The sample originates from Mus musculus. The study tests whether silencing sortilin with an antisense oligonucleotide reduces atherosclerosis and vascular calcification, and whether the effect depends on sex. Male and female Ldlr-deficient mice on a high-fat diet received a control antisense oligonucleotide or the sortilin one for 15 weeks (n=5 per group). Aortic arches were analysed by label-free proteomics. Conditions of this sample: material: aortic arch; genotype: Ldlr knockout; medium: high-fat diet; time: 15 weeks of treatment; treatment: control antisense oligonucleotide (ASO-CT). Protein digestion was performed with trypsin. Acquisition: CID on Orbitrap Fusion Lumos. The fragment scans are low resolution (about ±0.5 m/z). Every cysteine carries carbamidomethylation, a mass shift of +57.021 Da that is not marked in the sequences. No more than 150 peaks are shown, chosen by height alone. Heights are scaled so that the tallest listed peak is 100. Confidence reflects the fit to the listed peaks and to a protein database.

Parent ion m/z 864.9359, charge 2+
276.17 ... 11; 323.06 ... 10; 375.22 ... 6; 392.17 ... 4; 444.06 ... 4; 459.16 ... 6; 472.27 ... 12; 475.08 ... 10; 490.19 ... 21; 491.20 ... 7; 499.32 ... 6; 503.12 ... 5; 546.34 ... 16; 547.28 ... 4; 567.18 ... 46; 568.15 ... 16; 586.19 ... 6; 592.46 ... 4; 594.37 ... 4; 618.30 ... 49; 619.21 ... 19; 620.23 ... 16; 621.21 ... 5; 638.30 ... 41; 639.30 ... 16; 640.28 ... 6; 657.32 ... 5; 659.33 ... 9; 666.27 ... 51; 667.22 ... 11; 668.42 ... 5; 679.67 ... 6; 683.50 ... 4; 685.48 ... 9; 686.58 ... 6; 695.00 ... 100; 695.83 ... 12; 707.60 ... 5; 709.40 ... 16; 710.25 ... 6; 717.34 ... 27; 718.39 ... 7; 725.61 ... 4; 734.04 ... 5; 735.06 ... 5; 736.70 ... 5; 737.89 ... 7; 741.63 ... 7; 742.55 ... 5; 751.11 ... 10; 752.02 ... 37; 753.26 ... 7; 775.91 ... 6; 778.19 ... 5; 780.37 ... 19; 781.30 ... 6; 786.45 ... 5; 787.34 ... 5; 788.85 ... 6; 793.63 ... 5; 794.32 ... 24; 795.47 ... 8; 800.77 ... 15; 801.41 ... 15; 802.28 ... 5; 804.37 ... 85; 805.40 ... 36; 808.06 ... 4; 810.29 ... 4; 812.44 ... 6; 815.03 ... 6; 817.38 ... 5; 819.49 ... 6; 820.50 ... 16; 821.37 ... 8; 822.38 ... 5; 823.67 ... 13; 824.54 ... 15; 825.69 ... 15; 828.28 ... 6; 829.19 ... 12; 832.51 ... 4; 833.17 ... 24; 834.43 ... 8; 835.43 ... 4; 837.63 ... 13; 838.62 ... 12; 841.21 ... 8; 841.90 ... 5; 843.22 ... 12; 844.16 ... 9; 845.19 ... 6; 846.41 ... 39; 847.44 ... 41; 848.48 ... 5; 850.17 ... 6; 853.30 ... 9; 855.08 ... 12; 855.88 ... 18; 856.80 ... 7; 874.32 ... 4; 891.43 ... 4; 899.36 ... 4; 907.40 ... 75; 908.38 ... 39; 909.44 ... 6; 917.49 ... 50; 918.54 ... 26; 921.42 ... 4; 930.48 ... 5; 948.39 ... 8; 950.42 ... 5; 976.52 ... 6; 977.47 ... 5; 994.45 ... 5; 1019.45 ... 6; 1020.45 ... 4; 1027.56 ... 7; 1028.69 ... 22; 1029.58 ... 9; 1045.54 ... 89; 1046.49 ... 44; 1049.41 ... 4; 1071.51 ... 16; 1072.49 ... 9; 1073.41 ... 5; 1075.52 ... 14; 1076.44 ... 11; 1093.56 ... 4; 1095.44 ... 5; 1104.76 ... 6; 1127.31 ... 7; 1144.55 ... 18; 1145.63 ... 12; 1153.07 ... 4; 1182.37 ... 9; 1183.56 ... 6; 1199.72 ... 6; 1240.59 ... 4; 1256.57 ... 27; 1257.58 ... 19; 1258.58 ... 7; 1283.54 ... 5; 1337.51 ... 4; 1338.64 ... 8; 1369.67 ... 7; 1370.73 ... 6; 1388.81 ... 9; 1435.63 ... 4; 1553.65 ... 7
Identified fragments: y2 at 276.17, y3 at 375.22, y4 at 490.19, y5 at 618.30, y6 at 717.34, y7 at 804.37, y8 at 917.49, y9 at 1045.54, y10 at 1144.55, y12 at 1388.81, y12^2+ at 695.00, y13^2+ at 752.02, b7 at 812.44, y4-H2O at 472.27, y7-H2O at 786.45, y9-H2O at 1027.56, b3-H2O at 323.06, b5-H2O at 567.18, b6-H2O at 666.27, b7-H2O at 794.32, b8-H2O at 907.40, b9-H2O at 994.45, b10-H2O at 1093.56, b12-NH3 at 1337.51, b13-H2O at 1435.63, precursor-H2O^2+ at 855.88, y4 M+1 at 491.20, y5 M+1 at 619.21, y6 M+1 at 718.39, b7-H2O M+1 at 795.47, y7 M+1 at 805.40, b8-H2O M+1 at 908.38, y8 M+1 at 918.54, y9 M+1 at 1046.49, y10 M+1 at 1145.63
Best hit: EPNPM(+15.99)VQLSVQDVTR
Posterior probability: 0.99
PTMs: oxidation on M5
Chemical formula: C72H121N21O26S
Share of listed intensity explained: 48%
Bond coverage: 11 of 14
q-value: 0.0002
Source protein: Extended synaptotagmin-1 (Esyt1, Q3U7R1)